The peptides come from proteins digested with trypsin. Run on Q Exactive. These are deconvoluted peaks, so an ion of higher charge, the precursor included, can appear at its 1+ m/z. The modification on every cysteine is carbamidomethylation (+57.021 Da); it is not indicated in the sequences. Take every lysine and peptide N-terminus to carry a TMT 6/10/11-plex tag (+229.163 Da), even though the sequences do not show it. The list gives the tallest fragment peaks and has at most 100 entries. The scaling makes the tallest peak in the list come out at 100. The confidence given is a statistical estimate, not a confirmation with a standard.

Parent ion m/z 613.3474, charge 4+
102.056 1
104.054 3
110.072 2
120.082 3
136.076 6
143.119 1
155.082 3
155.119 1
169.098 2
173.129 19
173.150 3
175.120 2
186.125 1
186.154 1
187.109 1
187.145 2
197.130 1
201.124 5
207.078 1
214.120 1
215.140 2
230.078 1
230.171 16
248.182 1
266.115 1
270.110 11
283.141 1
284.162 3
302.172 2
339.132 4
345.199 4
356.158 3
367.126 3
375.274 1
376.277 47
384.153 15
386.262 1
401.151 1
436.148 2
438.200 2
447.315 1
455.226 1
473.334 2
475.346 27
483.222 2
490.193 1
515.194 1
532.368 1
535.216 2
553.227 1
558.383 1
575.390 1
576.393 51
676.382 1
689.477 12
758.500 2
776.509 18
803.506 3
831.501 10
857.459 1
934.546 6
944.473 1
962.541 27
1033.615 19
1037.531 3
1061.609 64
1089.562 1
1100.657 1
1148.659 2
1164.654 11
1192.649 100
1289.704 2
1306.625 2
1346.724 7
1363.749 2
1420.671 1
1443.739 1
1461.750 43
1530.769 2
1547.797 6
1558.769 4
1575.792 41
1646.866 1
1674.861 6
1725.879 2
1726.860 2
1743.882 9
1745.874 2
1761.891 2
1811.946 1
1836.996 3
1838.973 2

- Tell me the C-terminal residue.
  Lysine (K).

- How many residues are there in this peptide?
  16 residues long.

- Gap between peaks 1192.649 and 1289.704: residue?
  gap=97.055; residue=proline (P); residue mass=97.053

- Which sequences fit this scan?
  DKEMVMPGDNVSITVK
Assignment confidence: 99%
Not ruled out: -

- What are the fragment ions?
  376.277: y1
475.346: y2
576.393: y3
689.477: y4
776.509: y5
345.199: b1
831.501: b3
962.541: b4
1061.609: b5
1192.649: b6
1289.704: b7
1346.724: b8
1461.750: b9
1575.792: b10
1674.861: b11
1761.891: b12
558.383: y3-H2O
758.500: y5-H2O
1443.739: b9-H2O
1558.769: b10-NH3
1743.882: b12-H2O
803.506: a3
934.546: a4
1033.615: a5
1164.654: a6
1547.797: a10
1646.866: a11
155.082: internal PG
169.098: internal VS-H2O
173.129: internal SI-CO
186.125: internal NV-CO
187.109: internal VS
187.145: internal IT-CO
197.130: internal IT-H2O
201.124: internal SI
214.120: internal NV
215.140: internal IT
230.078: internal DN
270.110: internal PGD
284.162: internal SIT-H2O
302.172: internal SIT
384.153: internal PGDN
401.151: internal MPGD
483.222: internal PGDNV
102.056: immonium E
104.054: immonium M
230.171: tag ion

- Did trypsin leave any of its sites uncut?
  1, namely after K2.

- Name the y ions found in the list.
  y1, y2, y3, y4 and y5.